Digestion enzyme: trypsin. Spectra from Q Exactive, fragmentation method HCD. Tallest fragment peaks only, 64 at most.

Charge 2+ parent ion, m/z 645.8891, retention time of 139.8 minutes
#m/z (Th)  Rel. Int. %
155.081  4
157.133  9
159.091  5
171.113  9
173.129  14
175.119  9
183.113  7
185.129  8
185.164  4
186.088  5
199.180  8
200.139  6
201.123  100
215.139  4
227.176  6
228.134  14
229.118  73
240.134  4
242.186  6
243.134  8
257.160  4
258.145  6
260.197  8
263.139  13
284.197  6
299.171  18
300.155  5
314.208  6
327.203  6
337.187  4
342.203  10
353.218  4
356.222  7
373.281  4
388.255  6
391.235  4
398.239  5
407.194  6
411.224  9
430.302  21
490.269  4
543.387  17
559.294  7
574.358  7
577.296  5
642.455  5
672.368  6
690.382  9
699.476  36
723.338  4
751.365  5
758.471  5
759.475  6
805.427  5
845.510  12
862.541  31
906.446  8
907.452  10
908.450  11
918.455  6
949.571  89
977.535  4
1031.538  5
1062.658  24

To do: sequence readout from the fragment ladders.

Neutral precursor mass: 1289.764 Da, from m/z 645.8891 at charge 2+.

y series, reading in from the C-terminus, initial value water plus a proton (19.018):
y2 260.197: +241.179 = a gap that could be K + L/I
y3 373.281: +113.084 = L/I
y4 430.302: +57.021 = G
y5 543.387: +113.085 = L/I
y6 642.455: +99.068 = V
y7 699.476: +57.021 = G
y8 862.541: +163.065 = Y
y9 949.571: +87.030 = S
y10 1062.658: +113.087 = L/I
Step from the last y ion to MH+: 228.11 = a gap that could be D + L/I, or E + V, or M + P

From a start of one proton (1.007), the b ions read from the N-terminal end:
b2 229.118: +228.111 = a gap that could be D + L/I, or E + V, or M + P
b3 342.203: +113.085 = L/I

From these steps alone: <228.111>LSYGVLGL<241.179>. I and L are not distinguished.

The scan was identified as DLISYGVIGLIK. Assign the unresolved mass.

228.111 Da is DL, whose residues add up to 228.111.
241.179 Da is IK, whose residues add up to 241.179.
The peptide's calculated mass is 1289.759 Da.

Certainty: 0.99
Identified fragments: 171.113 (int. IG) | 199.180 (int. LI-CO) | 201.123 (a2) | 227.176 (int. LI) | 229.118 (b2) | 242.186 (y2-H2O) | 260.197 (y2) | 284.197 (int. IGL) | 314.208 (a3) | 327.203 (int. GVIG) | 342.203 (b3) | 373.281 (y3) | 407.194 (int. SYGV) | 411.224 (b4-H2O) | 430.302 (y4) | 543.387 (y5) | 642.455 (y6) | 699.476 (y7) | 845.510 (y8-NH3) | 862.541 (y8) | 949.571 (y9) | 1062.658 (y10)
Probably co-isolated: IANVLADYNISIASVLQK/3 at m/z 644.70, with 185.129 (b2) | 299.171 (b3) | 388.255 (y3) | 398.239 (b4) | 574.358 (y5)